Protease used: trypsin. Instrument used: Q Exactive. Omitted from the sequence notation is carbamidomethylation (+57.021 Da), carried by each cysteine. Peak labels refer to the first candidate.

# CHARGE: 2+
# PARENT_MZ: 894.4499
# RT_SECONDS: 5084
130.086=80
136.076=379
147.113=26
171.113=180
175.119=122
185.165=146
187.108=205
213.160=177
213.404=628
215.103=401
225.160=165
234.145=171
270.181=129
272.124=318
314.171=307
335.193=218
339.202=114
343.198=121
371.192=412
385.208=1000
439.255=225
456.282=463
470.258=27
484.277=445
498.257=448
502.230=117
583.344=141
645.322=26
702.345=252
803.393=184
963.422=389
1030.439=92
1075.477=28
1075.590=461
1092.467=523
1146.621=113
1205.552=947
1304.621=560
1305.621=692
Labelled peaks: 130.086 (y(1)-NH3), 136.076 (Imm-Y), 147.113 (y(1)), 171.113 (b(2)), 185.165 (int(VL-CO)), 187.108 (int(VD-CO)), 213.160 (int(VL)), 215.103 (int(VD)), 234.145 (y(2)), 270.181 (b(3)), 272.124 (int(GVD)), 314.171 (int(VDV)), 335.193 (y(3)), 371.192 (int(GVDV)), 385.208 (b(4)), 456.282 (a(5)), 484.277 (b(5)), 498.257 (y(4)), 502.230 (int(VLEC)), 583.344 (b(6)), 645.322 (y(5)), 702.345 (y(6)), 803.393 (y(7)), 963.422 (y(8)), 1092.467 (y(9)), 1205.552 (y(10)), 1304.621 (y(11)), 1305.621 (y(11) isotope)
ID: LGVDVVLECTGFYTSK
Conf.: 99%
Mods: only the fixed ones
Calculated mass: 1786.8811 Da
Precursor mass error: +2.3 ppm
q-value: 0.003
Observed mass: 1786.885 Da
Termini: one end was not made by the enzyme
Residues the ladder does not order: L1-G2